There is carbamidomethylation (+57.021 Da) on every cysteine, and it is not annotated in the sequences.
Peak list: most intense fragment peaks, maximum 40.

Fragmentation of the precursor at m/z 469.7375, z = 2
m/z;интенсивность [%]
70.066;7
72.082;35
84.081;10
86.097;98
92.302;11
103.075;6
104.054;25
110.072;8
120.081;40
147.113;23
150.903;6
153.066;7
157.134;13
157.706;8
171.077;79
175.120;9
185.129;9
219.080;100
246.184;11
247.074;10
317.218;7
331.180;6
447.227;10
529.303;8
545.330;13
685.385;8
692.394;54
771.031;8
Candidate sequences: {"DMFDIAVK": "98%"}
Elemental formula: C42H67N9O13S | Theoretical neutral mass: 937.4579 Da | Cleavages seen: 5 of 7 | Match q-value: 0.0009 | Protein match: Tetratricopeptide repeat domain 13 (Ttc13, A0A1L1SSC7) | Location: 549-556 | Order not fixed by the main ion series: D1-M2, D4-I5
Fragment ions:
72.082	imm. V
84.081	imm. K-NH3
86.097	imm. L/I
104.054	imm. M
120.081	imm. F
147.113	y1
157.134	int(IA-CO)
185.129	int(IA)
219.080	a2
246.184	y2
247.074	b2
317.218	y3
545.330	y5
692.394	y6

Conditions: The origin of the sample is Mus musculus. Lysis in 100 mM sodium carbonate; 20,000 g pellet as membrane fraction solubilised in RIPA; FASP digestion with trypsin/LysC; nano-LC C18 EASY-Spray column on Q Exactive, label-free (LFQ). Conditions of this sample: strain: MC38; tumor type: colorectal cancer; extract: membrane-enriched fraction. Proteins were digested with trypsin. Instrument and fragmentation method: Q Exactive, HCD.